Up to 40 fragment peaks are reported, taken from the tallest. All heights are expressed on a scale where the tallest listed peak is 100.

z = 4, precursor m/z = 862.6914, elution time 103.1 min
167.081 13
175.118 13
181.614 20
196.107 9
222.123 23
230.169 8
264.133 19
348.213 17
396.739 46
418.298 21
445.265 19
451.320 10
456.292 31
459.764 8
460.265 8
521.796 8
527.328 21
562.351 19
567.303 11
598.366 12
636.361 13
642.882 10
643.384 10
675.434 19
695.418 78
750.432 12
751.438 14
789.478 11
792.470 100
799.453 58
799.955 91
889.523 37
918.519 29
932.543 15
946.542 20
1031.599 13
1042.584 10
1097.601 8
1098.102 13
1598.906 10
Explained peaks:
175.118  y1 +R
456.292  y4 +PLA
527.328  y5 +A
598.366  y6 +A
695.418  y7 +P
348.213  y7^2
792.470  y8 +P
396.739  y8^2
889.523  y9 +P
445.265  y9^2
418.298  b1 +(+304.21)-L
562.351  b3 +SG
675.434  b4 +I
789.478  b5 +N
918.519  b6 +E
1031.599  b7 +I
642.882  b9^2 +PR
799.453  b12-98^2
643.384  b9^2+i
799.955  b12-98^2+i
ID: (+304.21)-LSGINEIPRPFS(+79.97)PPVTSNTS(+79.97)PPPAAPLAR
Probability: 0.70
Alternative assignments: (+304.21)-LSGINEIPRPFS(+79.97)PPVTS(+79.97)NTSPPPAAPLAR (prob. 0.15); (+304.21)-LSGINEIPRPFS(+79.97)PPVT(+79.97)SNTSPPPAAPLAR (prob. 0.05); (+304.21)-LSGINEIPRPFS(+79.97)PPVTSNT(+79.97)SPPPAAPLAR (prob. 0.05)
These differ only in where the modification sits.
From protein: F-BAR domain only protein 2 (FCHO2, Q0JRZ9) | Position in protein: 477-505 | Precursor neutral mass: 3446.736 Da

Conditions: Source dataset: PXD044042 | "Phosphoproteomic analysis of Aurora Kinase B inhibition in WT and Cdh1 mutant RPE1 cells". Sample origin: Homo sapiens. Conditions of this sample: strain: RPE1; material: cells; tmt mix: wild type and Cdh1 mutant, barasertib and untreated. Enzyme used for proteolysis: trypsin. Recorded with HCD fragmentation (instrument: Orbitrap Eclipse).